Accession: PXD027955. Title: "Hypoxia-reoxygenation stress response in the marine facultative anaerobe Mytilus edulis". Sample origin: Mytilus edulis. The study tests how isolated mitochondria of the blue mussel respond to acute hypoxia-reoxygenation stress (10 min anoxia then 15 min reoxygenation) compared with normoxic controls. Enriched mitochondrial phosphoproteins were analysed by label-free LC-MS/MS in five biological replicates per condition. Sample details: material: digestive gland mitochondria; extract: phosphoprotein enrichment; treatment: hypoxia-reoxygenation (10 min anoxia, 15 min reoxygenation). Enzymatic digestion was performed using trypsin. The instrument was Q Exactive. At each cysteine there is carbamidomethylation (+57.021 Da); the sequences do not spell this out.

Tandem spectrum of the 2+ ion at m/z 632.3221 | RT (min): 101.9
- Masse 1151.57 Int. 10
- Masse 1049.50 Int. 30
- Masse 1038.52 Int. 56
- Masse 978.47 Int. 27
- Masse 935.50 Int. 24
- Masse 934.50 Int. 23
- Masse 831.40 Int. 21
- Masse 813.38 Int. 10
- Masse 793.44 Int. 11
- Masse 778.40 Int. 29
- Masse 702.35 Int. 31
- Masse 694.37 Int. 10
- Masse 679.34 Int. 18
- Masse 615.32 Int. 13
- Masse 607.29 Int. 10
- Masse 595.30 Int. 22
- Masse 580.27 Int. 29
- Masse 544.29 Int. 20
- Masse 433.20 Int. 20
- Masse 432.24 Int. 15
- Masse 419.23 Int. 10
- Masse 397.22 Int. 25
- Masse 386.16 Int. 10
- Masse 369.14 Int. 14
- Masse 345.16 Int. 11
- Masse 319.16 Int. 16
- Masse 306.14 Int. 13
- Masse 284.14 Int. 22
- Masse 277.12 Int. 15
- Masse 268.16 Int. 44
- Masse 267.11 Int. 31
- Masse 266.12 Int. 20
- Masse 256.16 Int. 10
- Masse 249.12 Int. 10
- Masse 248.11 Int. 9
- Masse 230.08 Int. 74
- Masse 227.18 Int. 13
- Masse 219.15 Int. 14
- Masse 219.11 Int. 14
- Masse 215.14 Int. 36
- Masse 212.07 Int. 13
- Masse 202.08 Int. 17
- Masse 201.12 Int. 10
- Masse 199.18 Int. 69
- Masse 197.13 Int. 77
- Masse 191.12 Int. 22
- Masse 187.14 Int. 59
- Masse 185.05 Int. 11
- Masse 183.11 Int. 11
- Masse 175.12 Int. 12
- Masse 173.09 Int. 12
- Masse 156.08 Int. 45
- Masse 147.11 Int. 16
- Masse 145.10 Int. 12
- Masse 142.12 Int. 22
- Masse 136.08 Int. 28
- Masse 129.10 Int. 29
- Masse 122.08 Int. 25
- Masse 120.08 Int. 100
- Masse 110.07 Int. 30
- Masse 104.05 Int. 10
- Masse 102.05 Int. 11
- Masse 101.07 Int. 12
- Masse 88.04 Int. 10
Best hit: ITAFESAFLQH (0.99)
Modified residues: none | Molecular formula: C59H86N14O17 | Explained intensity: 51% | Backbone bonds with an ion: 9 of 10 | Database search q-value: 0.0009 | Neutral mass: 1262.630 Da | Termini: one end was not made by the enzyme | Stretches of unproven order: I1-T2
Labelled peaks: imm(Q) at 101.07, imm(E) at 102.05, imm(H) at 110.07, imm(F) at 120.08, int. TA-CO at 145.10, y1 at 156.08, int. TA at 173.09, a2 at 187.14, int. AF-CO at 191.12, b2-H2O at 197.13, b2 at 215.14, int. AF at 219.11, int. FE-CO at 249.12, y2-H2O at 266.12, y2-NH3 at 267.11, b3-H2O at 268.16, int. FE at 277.12, y2 at 284.14, int. SAF at 306.14, y3 at 397.22, int. SAFL at 419.23, y4 at 544.29, y5 at 615.32, y6 at 702.35, y7-H2O at 813.38, y7 at 831.40, y8 at 978.47, y9 at 1049.50